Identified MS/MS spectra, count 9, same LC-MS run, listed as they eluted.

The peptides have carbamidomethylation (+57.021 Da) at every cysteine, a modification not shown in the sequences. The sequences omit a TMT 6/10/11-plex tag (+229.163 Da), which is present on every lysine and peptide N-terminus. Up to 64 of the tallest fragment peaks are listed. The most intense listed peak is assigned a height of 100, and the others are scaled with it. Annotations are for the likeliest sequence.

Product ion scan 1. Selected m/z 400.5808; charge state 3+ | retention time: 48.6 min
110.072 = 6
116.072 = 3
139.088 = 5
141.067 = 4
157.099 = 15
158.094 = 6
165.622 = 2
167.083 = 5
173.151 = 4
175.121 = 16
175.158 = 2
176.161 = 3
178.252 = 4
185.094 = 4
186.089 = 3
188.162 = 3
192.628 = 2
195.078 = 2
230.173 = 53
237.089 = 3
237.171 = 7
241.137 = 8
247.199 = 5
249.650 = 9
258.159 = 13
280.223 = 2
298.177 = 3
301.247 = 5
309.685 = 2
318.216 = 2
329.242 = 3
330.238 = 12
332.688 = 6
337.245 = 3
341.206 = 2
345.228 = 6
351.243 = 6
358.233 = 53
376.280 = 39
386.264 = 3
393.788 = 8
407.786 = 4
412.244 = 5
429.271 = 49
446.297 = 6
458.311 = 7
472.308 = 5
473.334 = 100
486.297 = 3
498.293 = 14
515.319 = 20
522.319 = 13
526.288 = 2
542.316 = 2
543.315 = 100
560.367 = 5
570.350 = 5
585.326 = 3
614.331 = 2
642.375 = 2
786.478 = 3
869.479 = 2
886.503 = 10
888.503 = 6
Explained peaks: y1 = 376.28 | y2 = 473.33 | y2^2 = 237.17 | y3 = 560.37 | b1 = 358.23 | b2 = 429.27 | b3 = 543.32 | b2-NH3 = 412.24 | b3-NH3 = 526.29 | a1 = 330.24 | a3 = 515.32 | int PS-CO = 157.10 | int AN-CO = 158.09 | int PS-H2O = 167.08 | int PS = 185.09 | int AN = 186.09 | tag ion = 230.17
Call: QANPSPK
Conf.: secure

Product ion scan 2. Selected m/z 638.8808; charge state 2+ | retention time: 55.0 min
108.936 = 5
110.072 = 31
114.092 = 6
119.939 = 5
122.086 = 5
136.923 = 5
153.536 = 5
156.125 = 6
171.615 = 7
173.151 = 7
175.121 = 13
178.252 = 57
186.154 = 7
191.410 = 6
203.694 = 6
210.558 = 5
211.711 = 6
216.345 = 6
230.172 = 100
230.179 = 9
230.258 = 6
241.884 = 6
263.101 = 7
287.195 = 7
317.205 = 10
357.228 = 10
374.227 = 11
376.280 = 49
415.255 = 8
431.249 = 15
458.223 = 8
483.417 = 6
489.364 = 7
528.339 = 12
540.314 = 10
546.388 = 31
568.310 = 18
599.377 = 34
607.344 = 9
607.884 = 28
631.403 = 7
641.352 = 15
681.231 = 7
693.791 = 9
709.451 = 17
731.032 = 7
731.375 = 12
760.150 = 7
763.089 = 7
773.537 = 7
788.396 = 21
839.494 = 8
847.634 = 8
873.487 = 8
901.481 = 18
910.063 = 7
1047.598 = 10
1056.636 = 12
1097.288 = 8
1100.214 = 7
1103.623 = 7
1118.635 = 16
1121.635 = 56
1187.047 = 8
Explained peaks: y1 = 376.28 | y2 = 489.36 | y3 = 546.39 | y4 = 709.45 | b1 = 317.21 | b2 = 374.23 | b3 = 431.25 | b4 = 568.31 | b5 = 731.38 | b6 = 788.40 | b7 = 901.48 | a4 = 540.31 | a7 = 873.49 | immonium H = 110.07 | tag ion = 230.17
Call: SGGHYGIK
Conf.: secure

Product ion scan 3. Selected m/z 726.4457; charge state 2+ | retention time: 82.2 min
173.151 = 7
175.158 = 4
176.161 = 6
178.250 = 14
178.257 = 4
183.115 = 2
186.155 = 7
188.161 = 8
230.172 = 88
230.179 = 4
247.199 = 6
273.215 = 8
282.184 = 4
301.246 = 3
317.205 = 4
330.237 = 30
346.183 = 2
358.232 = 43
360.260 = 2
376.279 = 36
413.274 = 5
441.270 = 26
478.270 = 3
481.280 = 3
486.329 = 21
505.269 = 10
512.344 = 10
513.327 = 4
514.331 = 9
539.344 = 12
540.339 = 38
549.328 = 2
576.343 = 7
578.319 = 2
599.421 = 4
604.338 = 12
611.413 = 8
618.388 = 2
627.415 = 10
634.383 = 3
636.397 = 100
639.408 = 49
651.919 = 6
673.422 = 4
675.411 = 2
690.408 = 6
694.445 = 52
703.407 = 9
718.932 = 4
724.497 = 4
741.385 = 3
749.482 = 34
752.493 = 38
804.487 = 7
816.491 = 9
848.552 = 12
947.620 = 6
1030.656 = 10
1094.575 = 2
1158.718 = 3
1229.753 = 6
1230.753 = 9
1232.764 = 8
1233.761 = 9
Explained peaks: y1 = 376.28 | y2 = 539.34 | y3 = 636.40 | y4 = 749.48 | y5 = 848.55 | y6 = 947.62 | b1 = 358.23 | b2 = 505.27 | b3 = 604.34 | b4 = 703.41 | b5 = 816.49 | y3-H2O = 618.39 | y7-CH4SO = 1030.66 | b2-CH4SO = 441.27 | b3-CH4SO = 540.34 | b4-CH4SO = 639.41 | b5-CH4SO = 752.49 | a1 = 330.24 | a3 = 576.34 | a4 = 675.41 | precursor-CH4SO^2 = 694.45 | int M(ox)VV = 346.18 | tag ion = 230.17
Call: QM(ox)VVLPYK
Conf.: secure

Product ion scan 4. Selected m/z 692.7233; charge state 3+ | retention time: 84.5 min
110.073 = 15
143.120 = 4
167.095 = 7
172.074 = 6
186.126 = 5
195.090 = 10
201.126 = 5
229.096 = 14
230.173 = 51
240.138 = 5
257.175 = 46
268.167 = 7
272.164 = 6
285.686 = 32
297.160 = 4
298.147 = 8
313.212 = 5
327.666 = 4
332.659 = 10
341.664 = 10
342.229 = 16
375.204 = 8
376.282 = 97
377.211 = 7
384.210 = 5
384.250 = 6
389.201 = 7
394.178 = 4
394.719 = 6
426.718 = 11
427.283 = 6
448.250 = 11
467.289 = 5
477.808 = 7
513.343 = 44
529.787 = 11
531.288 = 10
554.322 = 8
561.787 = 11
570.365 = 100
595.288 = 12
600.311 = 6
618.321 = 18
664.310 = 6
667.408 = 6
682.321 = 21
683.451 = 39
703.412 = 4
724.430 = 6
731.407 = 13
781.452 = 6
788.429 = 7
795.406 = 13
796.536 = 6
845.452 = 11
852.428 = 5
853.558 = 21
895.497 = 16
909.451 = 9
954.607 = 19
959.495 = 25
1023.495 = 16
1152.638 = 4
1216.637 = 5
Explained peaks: y1 = 376.28 | y2 = 513.34 | y2^2 = 257.18 | y3 = 570.37 | y3^2 = 285.69 | y4 = 683.45 | y4^2 = 342.23 | y5 = 796.54 | y6 = 853.56 | y6^2 = 427.28 | y7 = 954.61 | y7^2 = 477.81 | b1 = 377.21 | b2 = 448.25 | b3 = 595.29 | b4 = 682.32 | b5 = 795.41 | b6 = 852.43 | b7 = 909.45 | b8 = 1023.50 | b2-CH4SO = 384.25 | b3-CH4SO = 531.29 | b4-CH4SO = 618.32 | b4-H2O = 664.31 | b5-CH4SO = 731.41 | b6-CH4SO = 788.43 | b7-CH4SO = 845.45 | b8-CH4SO = 959.50 | b11-CH4SO = 1216.64 | int GH-CO = 167.10 | int GN = 172.07 | int GH = 195.09 | int SL = 201.13 | int GGN = 229.10 | int TGL = 272.16 | immonium H = 110.07 | tag ion = 230.17
Call: M(ox)AM(ox)SLGGNVTGLLGHK
Conf.: secure

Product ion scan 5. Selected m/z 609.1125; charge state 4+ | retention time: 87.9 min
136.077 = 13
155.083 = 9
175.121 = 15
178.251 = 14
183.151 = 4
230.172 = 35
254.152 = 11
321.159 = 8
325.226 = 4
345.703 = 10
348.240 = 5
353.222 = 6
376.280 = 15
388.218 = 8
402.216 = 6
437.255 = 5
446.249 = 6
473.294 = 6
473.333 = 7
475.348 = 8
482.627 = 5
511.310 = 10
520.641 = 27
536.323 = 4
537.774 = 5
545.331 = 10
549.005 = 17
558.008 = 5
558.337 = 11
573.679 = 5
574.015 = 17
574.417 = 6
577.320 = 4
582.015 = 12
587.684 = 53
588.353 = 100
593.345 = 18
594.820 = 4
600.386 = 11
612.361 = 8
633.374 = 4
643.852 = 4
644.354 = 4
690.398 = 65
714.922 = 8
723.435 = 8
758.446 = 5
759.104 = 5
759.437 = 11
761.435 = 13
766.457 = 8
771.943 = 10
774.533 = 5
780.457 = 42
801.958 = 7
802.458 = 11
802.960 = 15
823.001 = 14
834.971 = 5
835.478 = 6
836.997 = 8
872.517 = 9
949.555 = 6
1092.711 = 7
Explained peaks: y1 = 175.12 | y3 = 437.26 | y4 = 536.32 | y5 = 593.35 | y6 = 690.40 | y6^2 = 345.70 | y7 = 761.44 | b2 = 446.25 | b8^2 = 723.44 | b8^3 = 482.63 | b9^2 = 780.46 | b9^3 = 520.64 | b10^2 = 837.00 | b10^3 = 558.34 | b11^2 = 872.52 | b11^3 = 582.02 | b13^2 = 949.56 | b13^3 = 633.37 | y2-NH3 = 321.16 | b5-NH3^2 = 545.33 | b8-NH3^2 = 714.92 | b9-NH3^2 = 771.94 | int PGV = 254.15 | int PGVV = 353.22 | immonium Y = 136.08 | tag ion = 230.17
Call: TDKFRPIENIAPGVVYR
Conf.: secure

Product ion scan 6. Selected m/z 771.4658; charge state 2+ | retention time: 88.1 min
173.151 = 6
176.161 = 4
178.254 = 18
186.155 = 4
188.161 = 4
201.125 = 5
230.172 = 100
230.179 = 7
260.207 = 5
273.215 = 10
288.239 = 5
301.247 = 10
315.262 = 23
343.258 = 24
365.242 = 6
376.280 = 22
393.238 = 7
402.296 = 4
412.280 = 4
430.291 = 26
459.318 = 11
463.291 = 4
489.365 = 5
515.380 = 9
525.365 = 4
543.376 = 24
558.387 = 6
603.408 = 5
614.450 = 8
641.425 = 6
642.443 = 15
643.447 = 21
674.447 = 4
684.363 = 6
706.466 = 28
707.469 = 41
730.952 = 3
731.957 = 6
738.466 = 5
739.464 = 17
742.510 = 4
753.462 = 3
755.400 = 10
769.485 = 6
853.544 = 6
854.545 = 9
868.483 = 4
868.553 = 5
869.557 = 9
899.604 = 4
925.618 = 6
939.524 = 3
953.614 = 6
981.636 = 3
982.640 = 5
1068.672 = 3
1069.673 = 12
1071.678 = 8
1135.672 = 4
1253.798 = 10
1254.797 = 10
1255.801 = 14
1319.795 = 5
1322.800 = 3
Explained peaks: y1 = 376.28 | y2 = 489.37 | y3 = 603.41 | y4 = 674.45 | b1 = 393.24 | b4 = 684.36 | b5 = 755.40 | b6 = 868.48 | b7 = 939.52 | a1 = 365.24 | tag ion = 230.17
Call: YYGAAIANIK
Conf.: probable

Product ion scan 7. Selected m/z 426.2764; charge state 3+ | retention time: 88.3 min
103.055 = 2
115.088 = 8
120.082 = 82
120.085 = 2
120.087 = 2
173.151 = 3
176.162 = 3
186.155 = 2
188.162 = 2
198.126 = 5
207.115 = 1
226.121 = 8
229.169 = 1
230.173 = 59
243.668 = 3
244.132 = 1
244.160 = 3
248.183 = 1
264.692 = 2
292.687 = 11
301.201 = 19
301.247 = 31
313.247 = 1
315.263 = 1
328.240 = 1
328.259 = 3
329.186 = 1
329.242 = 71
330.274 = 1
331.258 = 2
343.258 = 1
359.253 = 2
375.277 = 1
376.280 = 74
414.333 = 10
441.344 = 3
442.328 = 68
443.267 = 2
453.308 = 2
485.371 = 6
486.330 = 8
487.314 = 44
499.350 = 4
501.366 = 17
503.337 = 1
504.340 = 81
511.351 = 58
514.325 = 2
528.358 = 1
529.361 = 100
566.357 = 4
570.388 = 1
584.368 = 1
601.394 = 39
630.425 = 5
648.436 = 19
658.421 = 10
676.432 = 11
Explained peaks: y1 = 376.28 | y2 = 504.34 | y3 = 601.39 | y3^2 = 301.20 | b1 = 329.24 | b2 = 442.33 | b3 = 529.36 | b4 = 676.43 | y1-NH3 = 359.25 | y2-H2O = 486.33 | y2-NH3 = 487.31 | y2-NH3^2 = 244.16 | y3-NH3 = 584.37 | y3-NH3^2 = 292.69 | b3-H2O = 511.35 | b4-H2O = 658.42 | a1 = 301.25 | a2 = 414.33 | a3 = 501.37 | a4 = 648.44 | int PQ-CO = 198.13 | int PQ = 226.12 | immonium F = 120.08 | tag ion = 230.17
Call: VISFPQK
Conf.: secure

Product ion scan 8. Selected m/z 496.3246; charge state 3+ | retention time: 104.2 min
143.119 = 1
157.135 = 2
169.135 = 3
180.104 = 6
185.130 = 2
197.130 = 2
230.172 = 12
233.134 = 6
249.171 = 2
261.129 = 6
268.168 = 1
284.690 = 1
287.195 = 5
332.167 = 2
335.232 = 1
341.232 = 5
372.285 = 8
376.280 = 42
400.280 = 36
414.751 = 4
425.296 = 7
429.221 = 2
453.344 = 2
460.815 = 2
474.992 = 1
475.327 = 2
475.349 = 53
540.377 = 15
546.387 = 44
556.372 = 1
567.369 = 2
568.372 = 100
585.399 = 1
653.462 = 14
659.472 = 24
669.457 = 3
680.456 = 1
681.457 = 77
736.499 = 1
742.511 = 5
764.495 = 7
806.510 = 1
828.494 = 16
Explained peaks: y1 = 376.28 | y2 = 475.35 | y3 = 546.39 | y4 = 659.47 | y5 = 806.51 | b1 = 287.20 | b2 = 400.28 | b4 = 568.37 | b5 = 681.46 | b6 = 828.49 | y5-CH4SO = 742.51 | b6-CH4SO = 764.50 | a2 = 372.29 | a4 = 540.38 | a5 = 653.46 | precursor-CH4SO^3 = 474.99 | int AL-CO = 157.14 | int AL = 185.13 | int LM(ox)-CO = 233.13 | int LM(ox) = 261.13 | int ALM(ox) = 332.17 | int PALM(ox) = 429.22 | tag ion = 230.17
Call: GLPALM(ox)LAVK
Conf.: secure

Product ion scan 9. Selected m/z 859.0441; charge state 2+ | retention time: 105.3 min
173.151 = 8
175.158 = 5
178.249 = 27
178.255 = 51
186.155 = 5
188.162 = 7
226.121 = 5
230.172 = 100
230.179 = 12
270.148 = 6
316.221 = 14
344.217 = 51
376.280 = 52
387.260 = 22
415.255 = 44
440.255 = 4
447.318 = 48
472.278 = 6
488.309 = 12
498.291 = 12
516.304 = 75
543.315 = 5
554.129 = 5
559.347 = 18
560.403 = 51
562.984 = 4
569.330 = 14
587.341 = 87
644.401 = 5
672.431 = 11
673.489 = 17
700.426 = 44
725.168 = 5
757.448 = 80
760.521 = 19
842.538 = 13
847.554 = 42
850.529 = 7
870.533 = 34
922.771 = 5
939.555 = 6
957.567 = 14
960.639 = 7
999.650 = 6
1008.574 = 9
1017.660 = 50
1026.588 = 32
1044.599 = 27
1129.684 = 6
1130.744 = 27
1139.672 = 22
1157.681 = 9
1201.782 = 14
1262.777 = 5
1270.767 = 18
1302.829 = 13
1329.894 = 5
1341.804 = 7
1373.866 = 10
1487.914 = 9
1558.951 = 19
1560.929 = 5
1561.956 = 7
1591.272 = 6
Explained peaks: y1 = 376.28 | y2 = 447.32 | y3 = 560.40 | y4 = 673.49 | y5 = 760.52 | y6 = 847.55 | y7 = 960.64 | y8 = 1017.66 | y9 = 1130.74 | y10 = 1201.78 | y11 = 1302.83 | y12 = 1373.87 | b1 = 344.22 | b2 = 415.26 | b3 = 516.30 | b4 = 587.34 | b5 = 700.43 | b6 = 757.45 | b7 = 870.53 | b8 = 957.57 | b9 = 1044.60 | b10 = 1157.68 | b11 = 1270.77 | b12 = 1341.80 | y8-H2O = 999.65 | b3-H2O = 498.29 | b4-H2O = 569.33 | b8-H2O = 939.56 | b9-H2O = 1026.59 | b10-H2O = 1139.67 | a1 = 316.22 | a2 = 387.26 | a3 = 488.31 | a4 = 559.35 | a5 = 672.43 | a7 = 842.54 | a10 = 1129.68 | precursor-NH3^2 = 850.53 | tag ion = 230.17
Call: NATALGISSILAK
Conf.: secure

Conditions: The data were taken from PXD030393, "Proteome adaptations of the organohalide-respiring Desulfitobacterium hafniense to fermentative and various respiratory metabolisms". The sample material stems from Desulfitobacterium hafniense DCB-2. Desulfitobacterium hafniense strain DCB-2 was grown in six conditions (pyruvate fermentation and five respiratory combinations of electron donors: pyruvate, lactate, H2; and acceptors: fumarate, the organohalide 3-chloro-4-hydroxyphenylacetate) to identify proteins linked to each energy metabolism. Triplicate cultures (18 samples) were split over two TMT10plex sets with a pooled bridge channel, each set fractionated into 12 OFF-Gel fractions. Sample conditions: strain: DCB-2; material: cells; extract: OFF-Gel peptide fraction; fraction: 12. The protease here was trypsin. Fragmentation by HCD; spectra measured on Orbitrap Fusion Lumos.